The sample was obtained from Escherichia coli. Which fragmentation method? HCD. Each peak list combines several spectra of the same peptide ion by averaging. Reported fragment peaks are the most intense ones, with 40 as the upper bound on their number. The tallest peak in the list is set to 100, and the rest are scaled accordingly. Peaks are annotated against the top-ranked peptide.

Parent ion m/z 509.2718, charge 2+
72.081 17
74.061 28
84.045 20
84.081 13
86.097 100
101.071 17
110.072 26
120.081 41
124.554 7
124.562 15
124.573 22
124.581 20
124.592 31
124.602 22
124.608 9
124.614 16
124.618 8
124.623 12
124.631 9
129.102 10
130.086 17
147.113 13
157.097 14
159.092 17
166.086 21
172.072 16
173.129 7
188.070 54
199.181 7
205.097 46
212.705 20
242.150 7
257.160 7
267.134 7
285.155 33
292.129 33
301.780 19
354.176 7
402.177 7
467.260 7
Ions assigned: 205.097 = y1 | 292.129 = y2 | 172.072 = b2 | 285.155 = b3 | 402.177 = y3-H2O | 467.260 = b5-H2O | 257.160 = a3 | 84.045 = imm(Q-NH3) | 86.097 = imm(L/I) | 101.071 = imm(Q) | 159.092 = imm(W)
Shortlist:
* NGLLSIQSW (0.99)
Chemical formula: C46H72N12O14
Calculated monoisotopic mass: 1016.5291 Da
Matched intensity: 38%
From protein: tRNA (guanine-N(1)-)-methyltransferase (trmD, P0A873)
Position in protein: 28-36
Organism: Escherichia coli